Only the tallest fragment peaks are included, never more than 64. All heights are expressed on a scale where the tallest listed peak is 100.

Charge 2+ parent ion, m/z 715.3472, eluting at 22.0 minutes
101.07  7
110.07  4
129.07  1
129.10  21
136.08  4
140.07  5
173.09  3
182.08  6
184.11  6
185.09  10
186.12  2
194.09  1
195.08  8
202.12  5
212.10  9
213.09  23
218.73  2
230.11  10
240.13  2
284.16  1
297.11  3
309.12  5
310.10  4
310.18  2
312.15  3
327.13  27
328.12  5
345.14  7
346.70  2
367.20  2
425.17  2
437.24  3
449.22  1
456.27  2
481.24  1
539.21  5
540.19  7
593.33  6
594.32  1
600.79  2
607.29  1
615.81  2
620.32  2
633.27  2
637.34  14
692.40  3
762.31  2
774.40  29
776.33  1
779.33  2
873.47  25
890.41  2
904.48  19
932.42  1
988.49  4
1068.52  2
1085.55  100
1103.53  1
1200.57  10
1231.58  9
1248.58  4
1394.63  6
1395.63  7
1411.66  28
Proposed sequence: QTDPDVHRNGKY [0.99]
Molecular formula: C60H92N20O21; Explained intensity: 65%; Protein's organism: Homo sapiens; Order not fixed by the main ion series: Q1-T2
Annotated peaks: 1085.55: y9, 774.40: y6, 327.13: b3-H2O, 873.47: y7, 213.09: b2-NH3, 637.34: y5, 230.11: b2, 1231.58: b11-NH3, 212.10: b2-H2O, 540.19: b5-NH3, 101.07: a1, 345.14: b3, 182.08: y1, 328.12: b3-NH3, 539.21: b5-H2O, 202.12: a2, 988.49: y8, 110.07: Imm-H, 136.08: Imm-Y, 312.15: int. PDV, 437.24: y7++, 1068.52: y9-NH3, 456.27: int. RNGK, 186.12: int. GK, 310.18: y2, 615.81: b11-H2O++, 620.32: y5-NH3, 600.79: y10++, 425.17: b4-NH3, 367.20: y3, 932.42: b8-NH3, 481.24: y4

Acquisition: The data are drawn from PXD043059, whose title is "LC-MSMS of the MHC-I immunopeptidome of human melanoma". Sample from Homo sapiens. Conditions of this sample: extract: MHC class I immunoprecipitated peptides. Protease treatment was omitted before the peptides were measured. What were the spectra measured on? orbitrap.